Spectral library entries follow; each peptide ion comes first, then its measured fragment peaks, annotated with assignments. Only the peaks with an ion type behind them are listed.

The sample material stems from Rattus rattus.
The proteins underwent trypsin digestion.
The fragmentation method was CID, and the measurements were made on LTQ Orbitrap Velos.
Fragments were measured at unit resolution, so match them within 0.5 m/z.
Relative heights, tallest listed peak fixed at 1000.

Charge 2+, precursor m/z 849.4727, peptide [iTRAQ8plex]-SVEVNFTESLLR
mz 1523.83; I 51; assignment b11 | mz 1394.74; I 662; assignment b10-NH3 iso1 |
mz 1393.74; I 1000; assignment b10-NH3 | mz 1392.67; I 47; assignment b10-H2O |
mz 1307.69; I 195; assignment y11 iso1 | mz 1306.68; I 352; assignment y11 |
mz 1210.77; I 94; assignment b8 | mz 1208.66; I 233; assignment y10 iso1 |
mz 1207.69; I 418; assignment y10 | mz 1192.64; I 62; assignment b8-H2O |
mz 1081.72; I 52; assignment b7 | mz 1079.64; I 197; assignment y9 iso1 |
mz 1078.65; I 376; assignment y9 | mz 979.60; I 348; assignment y8 |
mz 865.55; I 104; assignment y7 | mz 719.49; I 176; assignment b4 |
mz 718.48; I 135; assignment y6 | mz 621.39; I 48; assignment b3 iso1 |
mz 620.38; I 346; assignment b3 | mz 491.47; I 78; assignment b2 |
mz 488.36; I 213; assignment y4 | mz 473.37; I 76; assignment b2-H2O |
mz 392.27; I 167; assignment b1
Confidence: near certain

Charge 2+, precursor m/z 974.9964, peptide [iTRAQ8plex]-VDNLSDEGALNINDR
mz 1546.83; I 280; assignment y14 iso1 | mz 1545.83; I 482; assignment y14 |
mz 1432.80; I 294; assignment b11 | mz 1431.85; I 566; assignment y13 iso1 |
mz 1430.77; I 1000; assignment y13 | mz 1414.88; I 100; assignment y13-NH3 iso1 |
mz 1413.69; I 114; assignment y13-NH3 | mz 1318.84; I 197; assignment b10 |
mz 1316.83; I 113; assignment y12 | mz 1205.63; I 308; assignment b9 |
mz 1204.61; I 244; assignment y11 iso1 | mz 1203.60; I 527; assignment y11 |
mz 1134.69; I 148; assignment b8 | mz 1116.54; I 236; assignment y10 |
mz 1078.56; I 109; assignment b7 iso1 | mz 1077.60; I 253; assignment b7 |
mz 1002.53; I 438; assignment y9 iso1 | mz 1001.59; I 699; assignment y9 |
mz 984.75; I 168; assignment y9-H2O iso1 | mz 983.65; I 270; assignment y9-H2O |
mz 949.68; I 379; assignment b6 iso1 | mz 948.59; I 865; assignment b6 |
mz 931.62; I 112; assignment b6-NH3 | mz 873.63; I 254; assignment y8 iso1 |
mz 872.62; I 597; assignment y8 | mz 816.64; I 143; assignment b5-NH3 |
mz 815.58; I 111; assignment y7 or b5-H2O | mz 746.51; I 264; assignment b4 |
mz 744.54; I 134; assignment y6 | mz 633.45; I 143; assignment b3 |
mz 631.34; I 231; assignment y5 | mz 520.33; I 117; assignment b2 iso1 |
mz 519.38; I 741; assignment b2 | mz 404.37; I 357; assignment b1
Confidence: near certain

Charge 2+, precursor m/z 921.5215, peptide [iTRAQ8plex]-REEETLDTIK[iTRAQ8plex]
mz 1392.72; I 157; assignment b9 iso1 | mz 1391.75; I 242; assignment b9 |
mz 1373.67; I 68; assignment b9-H2O | mz 1363.73; I 130; assignment y9-H2O or a9 |
mz 1260.57; I 101; assignment b8-H2O | mz 1178.62; I 382; assignment b7 iso1 |
mz 1177.62; I 1000; assignment b7 | mz 1123.73; I 72; assignment y7 |
mz 1062.62; I 105; assignment b6 | mz 994.66; I 73; assignment y6 |
mz 849.47; I 58; assignment b4 iso1 | mz 848.48; I 173; assignment b4 |
mz 780.60; I 75; assignment y4 | mz 719.45; I 132; assignment b3 |
mz 666.51; I 89; assignment y3 iso1 | mz 665.48; I 465; assignment y3 |
mz 640.00; I 57; assignment b8^2 | mz 630.92; I 187; assignment b8-H2O^2 |
mz 590.43; I 70; assignment b2 | mz 589.40; I 99; assignment b7^2 |
mz 564.38; I 55; assignment y2 | mz 461.41; I 63; assignment b1 |
mz 451.34; I 323; assignment y1
Confidence: near certain

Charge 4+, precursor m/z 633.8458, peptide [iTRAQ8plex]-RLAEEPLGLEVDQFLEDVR
mz 1130.44; I 171; assignment b17^2 | mz 1021.51; I 54; assignment y8 |
mz 951.84; I 325; assignment b14^2 | mz 906.61; I 86; assignment y7 |
mz 878.31; I 661; assignment b13^2 | mz 814.24; I 198; assignment b12^2 |
mz 779.46; I 138; assignment y6 iso1 | mz 778.38; I 265; assignment y6 |
mz 756.72; I 346; assignment b11^2 | mz 707.13; I 1000; assignment b10^2 |
mz 642.54; I 482; assignment b9^2 | mz 586.03; I 366; assignment b8^2 |
mz 561.15; I 55; assignment y9^2 | mz 557.43; I 159; assignment b2-NH3 or b7^2 |
mz 519.32; I 105; assignment y4 iso1 | mz 518.21; I 444; assignment y4 |
mz 500.40; I 55; assignment y4-H2O | mz 452.52; I 121; assignment b5^2 |
mz 390.23; I 54; assignment y3 iso1 | mz 389.29; I 159; assignment y3 |
mz 274.19; I 239; assignment y2
Confidence: near certain

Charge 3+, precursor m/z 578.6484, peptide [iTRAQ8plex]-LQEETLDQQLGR
mz 830.21; I 42; assignment y7 iso1 | mz 829.24; I 102; assignment y7 |
mz 804.23; I 125; assignment b4 | mz 780.41; I 96; assignment b11^2 |
mz 751.94; I 1000; assignment b10^2 | mz 743.05; I 77; assignment b10-H2O^2 |
mz 717.22; I 157; assignment y6 iso1 | mz 716.24; I 510; assignment y6 |
mz 699.30; I 65; assignment y6-NH3 | mz 698.34; I 41; assignment y6-H2O |
mz 695.46; I 369; assignment b9^2 | mz 686.48; I 70; assignment b9-H2O^2 |
mz 675.35; I 94; assignment b3 | mz 631.24; I 63; assignment b8^2 |
mz 602.35; I 45; assignment y5 iso1 | mz 601.35; I 145; assignment y5 |
mz 546.43; I 172; assignment b2 | mz 509.89; I 59; assignment b6^2 |
mz 500.86; I 338; assignment b6-H2O^2 | mz 473.45; I 154; assignment y4 |
mz 453.45; I 174; assignment b5^2 | mz 418.52; I 151; assignment b1 |
mz 415.50; I 45; assignment y7^2
Confidence: near certain